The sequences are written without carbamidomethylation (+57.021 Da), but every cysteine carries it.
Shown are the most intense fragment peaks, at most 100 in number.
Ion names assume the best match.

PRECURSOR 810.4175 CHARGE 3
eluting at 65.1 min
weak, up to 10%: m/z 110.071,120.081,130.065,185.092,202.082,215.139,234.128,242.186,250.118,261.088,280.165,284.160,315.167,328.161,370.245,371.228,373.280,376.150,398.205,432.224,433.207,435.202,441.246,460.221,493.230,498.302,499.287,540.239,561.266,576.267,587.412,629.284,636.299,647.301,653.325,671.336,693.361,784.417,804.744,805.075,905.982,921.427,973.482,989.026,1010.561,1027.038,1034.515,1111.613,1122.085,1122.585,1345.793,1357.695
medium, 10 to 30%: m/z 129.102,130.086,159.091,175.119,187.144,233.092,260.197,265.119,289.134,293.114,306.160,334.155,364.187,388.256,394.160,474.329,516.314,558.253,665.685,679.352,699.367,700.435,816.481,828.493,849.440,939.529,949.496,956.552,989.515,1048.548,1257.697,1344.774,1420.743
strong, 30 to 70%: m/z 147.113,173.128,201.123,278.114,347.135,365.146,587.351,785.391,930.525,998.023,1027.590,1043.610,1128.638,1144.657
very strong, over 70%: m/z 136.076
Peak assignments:
175.12 → y1
1357.70 → y10
679.35 → y10++
785.39 → y12++
849.44 → y13++
905.98 → y14++
949.50 → y15++
998.02 → y16++
665.69 → y16+++
1048.55 → y17++
699.37 → y17+++
1122.09 → y18++
334.16 → b2
435.20 → b3
989.03 → y16-H2O++
989.52 → y16-NH3++
306.16 → a2
804.74 → prec-NH3+++
120.08 → immonium F
159.09 → immonium W
805.08 → prec-NH3+++ isotope
1122.59 → y18++ isotope
Candidate: WFTPSLKPDNWNLEEQLRR
Confidence in the match: 0.99
Matched intensity: 22% | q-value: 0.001
Another precursor seems to contribute: SIYETAQQLAQQIK, 2+, precursor 810.93. Ions: y1 147.11, b2 201.12, y2 260.20, b3 364.19, y3 388.26, b4 493.23, y4 516.31, y5 587.35, y6 700.44, y7 828.49, b8 921.43, y8 956.55, y9 1027.59, b9 1034.52, y10 1128.64, y12 1420.74

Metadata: Protease used: trypsin. Run on Orbitrap Exploris 480, fragmented with HCD.